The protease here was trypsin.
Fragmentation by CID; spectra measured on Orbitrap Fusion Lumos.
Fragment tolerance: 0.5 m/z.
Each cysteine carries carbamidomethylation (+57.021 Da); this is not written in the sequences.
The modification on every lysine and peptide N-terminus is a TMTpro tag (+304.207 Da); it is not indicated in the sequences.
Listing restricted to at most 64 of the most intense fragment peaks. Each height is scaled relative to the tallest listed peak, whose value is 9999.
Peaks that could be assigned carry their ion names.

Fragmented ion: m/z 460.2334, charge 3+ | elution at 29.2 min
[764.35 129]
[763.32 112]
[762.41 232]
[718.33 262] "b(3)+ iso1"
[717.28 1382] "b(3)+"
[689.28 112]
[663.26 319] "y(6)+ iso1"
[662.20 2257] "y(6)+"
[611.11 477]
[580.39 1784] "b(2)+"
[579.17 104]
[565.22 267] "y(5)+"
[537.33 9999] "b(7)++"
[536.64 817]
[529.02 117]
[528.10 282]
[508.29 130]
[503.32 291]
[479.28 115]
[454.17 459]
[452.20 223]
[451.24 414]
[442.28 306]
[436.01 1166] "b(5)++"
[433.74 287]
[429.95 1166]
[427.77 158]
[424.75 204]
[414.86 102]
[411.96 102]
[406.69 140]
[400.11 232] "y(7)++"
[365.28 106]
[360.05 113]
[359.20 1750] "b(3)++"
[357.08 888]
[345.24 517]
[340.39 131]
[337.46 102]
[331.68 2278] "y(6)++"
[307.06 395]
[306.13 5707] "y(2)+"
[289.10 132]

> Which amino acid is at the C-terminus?
It is arginine (R).

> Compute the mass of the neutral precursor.
With 1.00728 as the proton mass, (m/z − 1.00728) × 3 = 1377.678 Da.

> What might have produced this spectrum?
1. FQHPGSDMR, high

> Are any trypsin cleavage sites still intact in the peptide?
No, none.

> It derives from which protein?
Caveolae-associated protein 2 (CAVIN2, O95810), residues 11 to 19.